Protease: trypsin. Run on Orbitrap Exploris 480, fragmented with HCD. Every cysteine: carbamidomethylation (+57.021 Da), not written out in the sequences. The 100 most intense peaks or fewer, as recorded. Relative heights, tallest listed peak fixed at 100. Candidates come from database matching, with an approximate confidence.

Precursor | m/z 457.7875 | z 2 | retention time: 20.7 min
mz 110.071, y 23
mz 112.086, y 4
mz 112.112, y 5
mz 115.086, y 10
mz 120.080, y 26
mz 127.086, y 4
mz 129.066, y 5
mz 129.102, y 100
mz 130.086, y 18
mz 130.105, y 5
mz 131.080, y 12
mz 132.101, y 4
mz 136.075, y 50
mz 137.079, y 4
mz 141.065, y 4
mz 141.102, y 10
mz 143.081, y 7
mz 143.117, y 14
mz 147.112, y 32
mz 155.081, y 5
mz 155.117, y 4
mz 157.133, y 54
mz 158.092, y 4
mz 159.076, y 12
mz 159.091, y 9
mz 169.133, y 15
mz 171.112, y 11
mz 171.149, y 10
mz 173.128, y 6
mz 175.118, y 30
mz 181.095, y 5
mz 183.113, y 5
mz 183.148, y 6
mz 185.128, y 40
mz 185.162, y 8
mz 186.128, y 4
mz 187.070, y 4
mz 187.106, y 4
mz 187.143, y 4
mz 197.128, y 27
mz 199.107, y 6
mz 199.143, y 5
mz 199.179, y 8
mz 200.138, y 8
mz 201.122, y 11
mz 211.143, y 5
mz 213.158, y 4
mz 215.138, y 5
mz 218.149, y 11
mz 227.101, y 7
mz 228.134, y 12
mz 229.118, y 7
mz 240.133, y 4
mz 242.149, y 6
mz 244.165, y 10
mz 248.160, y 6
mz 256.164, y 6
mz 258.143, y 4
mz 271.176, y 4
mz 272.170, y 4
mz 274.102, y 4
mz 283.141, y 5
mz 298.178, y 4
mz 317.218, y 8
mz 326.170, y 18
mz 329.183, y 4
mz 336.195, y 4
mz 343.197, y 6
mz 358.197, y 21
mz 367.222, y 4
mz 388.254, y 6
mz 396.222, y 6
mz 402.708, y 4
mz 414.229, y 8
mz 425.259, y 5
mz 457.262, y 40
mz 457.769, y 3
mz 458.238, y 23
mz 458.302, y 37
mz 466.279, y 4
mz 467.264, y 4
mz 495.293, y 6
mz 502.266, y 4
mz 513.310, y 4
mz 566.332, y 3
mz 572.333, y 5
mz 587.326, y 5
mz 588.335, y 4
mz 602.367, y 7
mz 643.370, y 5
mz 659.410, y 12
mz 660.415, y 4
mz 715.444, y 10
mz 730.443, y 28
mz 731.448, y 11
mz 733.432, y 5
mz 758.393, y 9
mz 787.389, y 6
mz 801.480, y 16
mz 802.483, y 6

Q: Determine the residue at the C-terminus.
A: Lysine (K)

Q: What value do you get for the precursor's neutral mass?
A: Evaluating 2 × (m/z − 1.00728) gives 913.560 Da.

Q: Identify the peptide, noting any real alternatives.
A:
1. LAAGTLAVAK (99%)

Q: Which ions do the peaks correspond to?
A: 129.102: y1-H2O | 130.086: y1-NH3 | 130.105: y1-H2O isotope | 147.112: y1 | 157.133: a2 | 185.128: b2 | 200.138: y2-H2O | 201.122: y2-NH3 | 218.149: y2 | 242.149: internal AVA | 256.164: b3 | 317.218: y3 | 343.197: internal AGTL | 388.254: y4 | 396.222: b5-H2O | 414.229: b5 | 659.410: y7 | 660.415: y7 isotope | 730.443: y8 | 731.448: y8 isotope | 801.480: y9 | 802.483: y9 isotope

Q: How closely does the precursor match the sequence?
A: The theoretical m/z is 457.7871, which gives an error of +0.9 ppm.

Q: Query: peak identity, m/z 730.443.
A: The peak at m/z 730.443 is the ion y8, which here means the last 8 residues (AGTLAVAK), charge 1+.

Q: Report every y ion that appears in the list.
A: y1, y2, y3, y4, y7, y8 and y9.

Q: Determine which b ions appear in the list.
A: b2, b3 and b5.